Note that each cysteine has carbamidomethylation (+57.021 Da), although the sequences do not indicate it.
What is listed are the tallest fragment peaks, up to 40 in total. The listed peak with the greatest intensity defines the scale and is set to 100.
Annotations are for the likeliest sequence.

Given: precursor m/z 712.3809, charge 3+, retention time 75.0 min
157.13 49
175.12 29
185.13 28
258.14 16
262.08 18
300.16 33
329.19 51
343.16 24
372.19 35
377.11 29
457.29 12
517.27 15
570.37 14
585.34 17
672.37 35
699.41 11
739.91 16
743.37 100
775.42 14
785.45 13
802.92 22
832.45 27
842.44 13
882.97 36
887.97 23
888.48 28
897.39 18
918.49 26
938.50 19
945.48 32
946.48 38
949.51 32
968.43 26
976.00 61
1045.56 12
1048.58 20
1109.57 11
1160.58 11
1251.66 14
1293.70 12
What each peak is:
y(1)	175.12
y(4)	517.27
y(6)	743.37
y(6)^2	372.19
y(7)	842.44
y(12)	1251.66
y(14)^2	739.91
y(15)^2	775.42
y(16)^2	832.45
y(17)^2	882.97
y(18)^2	918.49
y(19)^2	976.00
b(2)	185.13
b(3)	300.16
b(12)	1109.57
b(14)	1293.70
a(2)	157.13
ENV internal	343.16
Best candidate: ALDATNAARPAGLAVPEENVR
Conf.: high
Other candidates: none
Modifications: none | Theoretical neutral mass: 2134.1131 Da | Precursor mass error: +3.6 ppm | Backbone bonds with an ion: 12 of 20 | Protein: Fumarylacetoacetate hydrolase family protein (SPOA0116, Q5LLB0) | Species: Ruegeria pomeroyi | Residues whose order the peaks leave open: A1-L2, A8-R9, P10-G12, L13-A14, P16-E17, E18-V20
Probably co-isolated: SGLTGLADNQKVSYELKPGR, charge 3, m/z 711.71; its peaks: b(3) 258.14, y(3) 329.19, y(4) 457.29, y(5) 570.37, y(6) 699.41, y(8) 949.51, y(9) 1048.58

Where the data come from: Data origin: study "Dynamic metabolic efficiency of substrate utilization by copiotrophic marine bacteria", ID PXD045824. The study covers Alteromonas macleodii and Ruegeria pomeroyi DSS-3. Sample details: strain: DSS-3; material: cells; medium: acetate. Cleaved with trypsin. Recorded on Orbitrap Fusion.